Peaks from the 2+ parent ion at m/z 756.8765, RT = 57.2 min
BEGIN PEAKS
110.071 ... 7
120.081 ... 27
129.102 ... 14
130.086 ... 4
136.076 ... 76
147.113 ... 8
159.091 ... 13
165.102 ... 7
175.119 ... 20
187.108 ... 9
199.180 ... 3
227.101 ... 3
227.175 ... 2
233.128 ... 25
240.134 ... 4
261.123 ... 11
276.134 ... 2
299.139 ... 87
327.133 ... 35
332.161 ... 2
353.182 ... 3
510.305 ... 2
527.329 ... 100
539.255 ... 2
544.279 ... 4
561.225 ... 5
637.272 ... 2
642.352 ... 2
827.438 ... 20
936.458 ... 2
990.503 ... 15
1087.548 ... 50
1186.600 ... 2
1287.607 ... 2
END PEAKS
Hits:
* YYVPYANDPAAIR: 99%
Chemical formula: C71H101N17O20; Theoretical neutral mass: 1511.7409 Da; Explained intensity: 80%; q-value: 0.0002; Observed mass: 1511.738 Da; Residues the ladder does not order: A6-N7, P9-I12
What each peak is: Y immonium 136.076, y1 175.119, int. PY-CO 233.128, int. PAA 240.134, int. PY 261.123, a2 299.139, b2 327.133, int. PYA 332.161, y5-NH3 510.305, y5 527.329, y10 2+ 544.279, int. PYAND 561.225, y6 642.352, y8 827.438, y9 990.503, y10 1087.548

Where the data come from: Taxon: Arabidopsis thaliana. Protease for the digest: trypsin. Instrument used: Q Exactive.